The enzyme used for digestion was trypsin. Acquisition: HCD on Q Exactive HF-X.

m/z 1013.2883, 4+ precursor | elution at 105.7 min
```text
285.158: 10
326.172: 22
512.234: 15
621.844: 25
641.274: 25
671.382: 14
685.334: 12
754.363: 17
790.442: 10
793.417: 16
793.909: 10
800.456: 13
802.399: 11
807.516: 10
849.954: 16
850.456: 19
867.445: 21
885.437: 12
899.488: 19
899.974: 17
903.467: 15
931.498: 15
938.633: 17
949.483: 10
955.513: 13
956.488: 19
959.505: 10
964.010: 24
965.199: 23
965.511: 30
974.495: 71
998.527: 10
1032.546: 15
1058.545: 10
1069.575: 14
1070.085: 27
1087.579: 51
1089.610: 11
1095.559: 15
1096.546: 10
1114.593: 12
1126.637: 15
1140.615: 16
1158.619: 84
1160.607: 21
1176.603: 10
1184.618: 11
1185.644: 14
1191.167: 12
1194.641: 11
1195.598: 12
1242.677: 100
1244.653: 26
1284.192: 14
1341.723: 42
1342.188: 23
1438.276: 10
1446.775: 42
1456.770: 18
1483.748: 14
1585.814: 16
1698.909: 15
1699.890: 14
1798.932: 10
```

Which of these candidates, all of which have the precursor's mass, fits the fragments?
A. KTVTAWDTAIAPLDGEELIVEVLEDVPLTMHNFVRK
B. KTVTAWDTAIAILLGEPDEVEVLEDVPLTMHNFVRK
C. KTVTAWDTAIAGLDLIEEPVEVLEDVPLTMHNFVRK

Choice A (KTVTAWDTAIAPLDGEELIVEVLEDVPLTMHNFVRK).

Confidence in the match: 0.99
Fragment annotation: y10 = 1242.677; b11 = 1158.619; b9 = 974.495; b10 = 1087.579; y11 = 1341.723; y25^2 = 1446.775; y18^2 = 1070.085; y10^2 = 621.844; int(PLDGEE) = 641.274; y16^2 = 964.010; int(PLD) = 326.172; y15^2 = 899.488; b18^2 = 956.488; y14^2 M+1 = 850.456; y12 = 1456.770; b11-H2O = 1140.615; y13^2 = 793.417; y14^2 = 849.954; y13 = 1585.814; y8 = 1032.546; b8 = 903.467; y19^2 = 1126.637; y7 = 931.498; y14 = 1698.909; int(PLDGE) = 512.234; y22^2 = 1284.192; y11^2 = 671.382; b10-H2O = 1069.575; y16-NH3^2 = 955.513; y6 = 800.456; b8-H2O = 885.437; y20^2 = 1191.167; b7 = 802.399; b22^2 = 1176.603; y25-NH3^2 = 1438.276